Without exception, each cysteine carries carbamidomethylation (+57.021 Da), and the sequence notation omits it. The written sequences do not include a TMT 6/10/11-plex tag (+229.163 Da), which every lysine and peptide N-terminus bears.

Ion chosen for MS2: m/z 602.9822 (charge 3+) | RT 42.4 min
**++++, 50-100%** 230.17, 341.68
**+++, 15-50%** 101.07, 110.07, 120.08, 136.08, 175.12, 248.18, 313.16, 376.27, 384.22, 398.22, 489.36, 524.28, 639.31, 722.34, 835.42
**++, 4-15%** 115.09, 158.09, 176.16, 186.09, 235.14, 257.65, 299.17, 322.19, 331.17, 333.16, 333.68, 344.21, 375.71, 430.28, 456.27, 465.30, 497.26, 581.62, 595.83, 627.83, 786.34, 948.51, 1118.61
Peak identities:
* 175.12 = y1+
* 322.19 = y2+
* 524.28 = y4+
* 639.31 = y5+
* 786.34 = y6+
* 344.21 = b1+
* 497.26 = b2+
* 313.16 = b3++
* 341.68 = b4++
* 398.22 = b5++
* 158.09 = y1-NH3+
* 722.34 = y6-CH4SO+
* 835.42 = y7-CH4SO+
* 948.51 = y8-CH4SO+
* 1118.61 = y10-CH4SO+
* 333.16 = b4-NH3++
* 186.09 = internal QG
* 299.17 = internal QGL
* 101.07 = imm Q
* 110.07 = imm H
* 120.08 = imm F
* 230.17 = cleaved tag
Top hit: NH(ox)QGLLLM(ox)DTTFR
Certainty: fairly high, 90%
Alternative assignments: none
Modified residues: oxidation on H2 and oxidation on M8; Elemental formula: C75[13C]4H128N21[15N]O24S; Monoisotopic mass: 1805.9297 Da; Precursor error: -2.7 ppm; Intensity explained: 67%; Bond coverage: 10 of 12; Residues whose order the peaks leave open: none

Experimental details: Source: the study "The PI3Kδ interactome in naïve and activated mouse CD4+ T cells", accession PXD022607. Biological source: Mus musculus. The sample: material: CD4+ T cell blasts; extract: streptavidin affinity purification; mixed: p110δ-AviTag vs control pull-down, unstimulated vs TCR-stimulated. The sample was digested using trypsin. The fragmentation method was HCD, and the measurements were made on Q Exactive Plus.